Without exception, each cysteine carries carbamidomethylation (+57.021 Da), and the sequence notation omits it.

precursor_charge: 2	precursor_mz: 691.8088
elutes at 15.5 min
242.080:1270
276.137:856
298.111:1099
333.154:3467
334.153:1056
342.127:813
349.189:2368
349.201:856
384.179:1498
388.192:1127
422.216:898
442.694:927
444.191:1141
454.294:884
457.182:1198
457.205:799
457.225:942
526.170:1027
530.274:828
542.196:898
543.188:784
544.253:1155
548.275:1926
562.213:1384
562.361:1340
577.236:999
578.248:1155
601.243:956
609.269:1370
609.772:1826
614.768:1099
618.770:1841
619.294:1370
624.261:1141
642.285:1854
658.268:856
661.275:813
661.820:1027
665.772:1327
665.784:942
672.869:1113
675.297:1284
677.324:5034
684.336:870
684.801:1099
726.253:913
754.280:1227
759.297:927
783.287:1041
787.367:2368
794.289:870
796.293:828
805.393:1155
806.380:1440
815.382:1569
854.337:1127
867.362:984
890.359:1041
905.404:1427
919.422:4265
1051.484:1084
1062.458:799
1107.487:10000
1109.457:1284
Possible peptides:
- FQGMNQEQAMAK (prob. 99%)
Mods: none | Elemental formula: C57H91N17O19S2 | Calculated monoisotopic mass: 1381.6119 Da | Precursor mass error: -6.4 ppm | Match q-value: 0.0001 | Observed mass: 1381.603 Da | Stretches of unproven order: F1-Q2, E7-A9, M10-K12
Marked peaks: 276.14 = b2, 333.15 = b3, 349.19 = y3, 457.21 = internal-QEQA, 578.25 = b5, 609.27 = y11-18^2, 609.77 = y11-17^2, 677.32 = y6, 787.37 = y7-18, 805.39 = y7, 919.42 = y8, 1107.49 = y10

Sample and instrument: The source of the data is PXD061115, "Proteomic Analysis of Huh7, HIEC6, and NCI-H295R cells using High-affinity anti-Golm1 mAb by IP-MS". Sample species: Homo sapiens. Sample details: strain: NCI-H295R; treatment: control IgG pull-down; extract: immunoprecipitation. The protein sample was treated with trypsin for digestion. For these measurements the instrument was Bruker Daltonics timsTOF series.